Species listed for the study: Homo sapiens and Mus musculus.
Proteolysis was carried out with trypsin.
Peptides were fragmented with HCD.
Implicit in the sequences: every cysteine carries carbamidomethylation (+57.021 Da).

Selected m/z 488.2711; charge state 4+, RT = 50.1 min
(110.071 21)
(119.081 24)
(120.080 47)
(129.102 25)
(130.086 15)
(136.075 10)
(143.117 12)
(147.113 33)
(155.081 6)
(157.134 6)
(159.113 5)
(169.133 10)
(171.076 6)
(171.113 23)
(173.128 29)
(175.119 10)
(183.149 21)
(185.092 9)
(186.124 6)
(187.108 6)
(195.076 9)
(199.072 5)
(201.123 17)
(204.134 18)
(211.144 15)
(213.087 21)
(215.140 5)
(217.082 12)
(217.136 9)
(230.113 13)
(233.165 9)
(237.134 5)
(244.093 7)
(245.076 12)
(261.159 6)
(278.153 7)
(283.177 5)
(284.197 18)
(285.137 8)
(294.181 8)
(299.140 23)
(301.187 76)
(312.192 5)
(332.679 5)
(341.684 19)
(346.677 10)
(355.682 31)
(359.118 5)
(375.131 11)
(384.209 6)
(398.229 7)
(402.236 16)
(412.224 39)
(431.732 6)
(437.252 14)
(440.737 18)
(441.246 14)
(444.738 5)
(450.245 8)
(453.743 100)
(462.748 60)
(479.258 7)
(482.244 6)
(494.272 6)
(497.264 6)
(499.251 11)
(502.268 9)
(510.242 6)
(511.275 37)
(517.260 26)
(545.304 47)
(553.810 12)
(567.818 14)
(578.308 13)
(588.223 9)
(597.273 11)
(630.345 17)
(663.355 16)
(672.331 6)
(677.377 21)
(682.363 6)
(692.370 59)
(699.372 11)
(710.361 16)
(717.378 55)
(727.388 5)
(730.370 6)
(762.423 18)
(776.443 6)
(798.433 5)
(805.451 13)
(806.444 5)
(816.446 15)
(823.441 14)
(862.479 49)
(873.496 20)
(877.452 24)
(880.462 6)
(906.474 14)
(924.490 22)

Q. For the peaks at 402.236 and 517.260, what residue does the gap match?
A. Delta = 115.024; match: aspartate (D) (residue mass 115.027).

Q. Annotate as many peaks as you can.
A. 147.113 = y1; 204.134 = y2; 301.187 = y3; 402.236 = y4; 517.260 = y5; 630.345 = y6; 717.378 = y7; 816.446 = y8; 510.242 = b4; 597.273 = b5; 299.140 = b5^2+; 710.361 = b6; 355.682 = b6^2+; 823.441 = b7; 412.224 = b7^2+; 924.490 = b8; 462.748 = b8^2+; 511.275 = b9^2+; 567.818 = b10^2+; 129.102 = y1-H2O; 130.086 = y1-NH3; 186.124 = y2-H2O; 187.108 = y2-NH3; 283.177 = y3-H2O; 499.251 = y5-H2O; 699.372 = y7-H2O; 798.433 = y8-H2O; 346.677 = b6-H2O^2+; 906.474 = b8-H2O; 453.743 = b8-H2O^2+; 502.268 = b9-H2O^2+; 482.244 = a4; 682.363 = a6; 155.081 = internal-PG; 173.128 = internal-SI-CO; 183.149 = internal-PL-CO; 199.072 = internal-ES-H2O; 201.123 = internal-SI; 211.144 = internal-PL; 215.140 = internal-LT; 217.082 = internal-ES; 294.181 = internal-LTP-H2O; 312.192 = internal-LTP; 110.071 = immonium H

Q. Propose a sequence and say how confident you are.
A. RESHSILTPLVSLDTPGK (0.99)

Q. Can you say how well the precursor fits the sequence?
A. theoretical_mz=488.2718; error=-1.5 ppm.

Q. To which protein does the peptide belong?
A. Glyoxalase domain-containing protein 4 (Glod4, Q9CPV4, Mus musculus), residues 220 to 237.

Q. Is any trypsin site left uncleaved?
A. Number missed: 1, directly after R1.

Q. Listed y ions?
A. y1, y2, y3, y4, y5, y6, y7 and y8.